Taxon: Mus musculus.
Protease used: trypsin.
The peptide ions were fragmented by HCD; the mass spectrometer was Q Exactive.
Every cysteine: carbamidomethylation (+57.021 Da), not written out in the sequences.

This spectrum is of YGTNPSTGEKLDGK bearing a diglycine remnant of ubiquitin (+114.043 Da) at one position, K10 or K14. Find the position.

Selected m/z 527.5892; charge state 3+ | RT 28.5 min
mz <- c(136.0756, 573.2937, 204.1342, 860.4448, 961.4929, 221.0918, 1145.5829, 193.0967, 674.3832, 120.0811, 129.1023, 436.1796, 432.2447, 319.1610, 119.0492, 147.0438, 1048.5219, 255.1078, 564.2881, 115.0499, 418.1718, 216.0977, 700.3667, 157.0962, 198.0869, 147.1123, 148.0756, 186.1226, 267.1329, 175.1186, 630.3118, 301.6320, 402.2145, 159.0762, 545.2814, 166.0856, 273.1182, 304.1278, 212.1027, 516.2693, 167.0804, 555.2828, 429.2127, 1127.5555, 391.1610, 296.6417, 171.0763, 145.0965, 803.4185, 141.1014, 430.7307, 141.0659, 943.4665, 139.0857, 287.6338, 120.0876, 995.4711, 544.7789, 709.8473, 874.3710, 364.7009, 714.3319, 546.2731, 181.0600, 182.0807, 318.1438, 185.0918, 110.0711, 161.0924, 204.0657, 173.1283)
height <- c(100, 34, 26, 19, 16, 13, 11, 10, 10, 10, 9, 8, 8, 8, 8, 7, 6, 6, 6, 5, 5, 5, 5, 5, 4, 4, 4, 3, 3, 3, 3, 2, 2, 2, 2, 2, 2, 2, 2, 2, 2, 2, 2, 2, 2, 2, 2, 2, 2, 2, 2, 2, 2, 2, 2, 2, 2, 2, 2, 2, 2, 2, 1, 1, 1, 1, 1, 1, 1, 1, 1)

It sits on K10: YGTNPSTGEK[+114.0429]LDGK. For y2 at 204.1342, y3 at 319.1610 and y4 at 432.2447, K10 gives a match and placement on K14 gives none.

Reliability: almost certain
Peak assignments: y1 +K (147.11), y2 +G (204.13), y3 +D (319.16), y4 +L (432.24), y5 +K[+114.0429] (674.38), y6 +E (803.42), y6²⁺ (402.21), y7 +G (860.44), y7²⁺ (430.73), y8 +T (961.49), y9 +S (1048.52), y10 +P (1145.58), y10²⁺ (573.29), y11²⁺ +N (630.31), b2 +YG (221.09), b4 +TN (436.18), y1-H2O (129.10), y2-H2O (186.12), y10-H2O (1127.56), y10-H2O²⁺ (564.29), b3-H2O (304.13), b4-H2O (418.17), a2 (193.10), int GT-H2O (141.07), int PS-CO (157.10), int GT (159.08), int PS-H2O (167.08), int PS (185.09), int TN-H2O (198.09), int NP (212.10), int TN (216.10), int GTN-H2O (255.11), int GTN (273.12), immonium Y (136.08)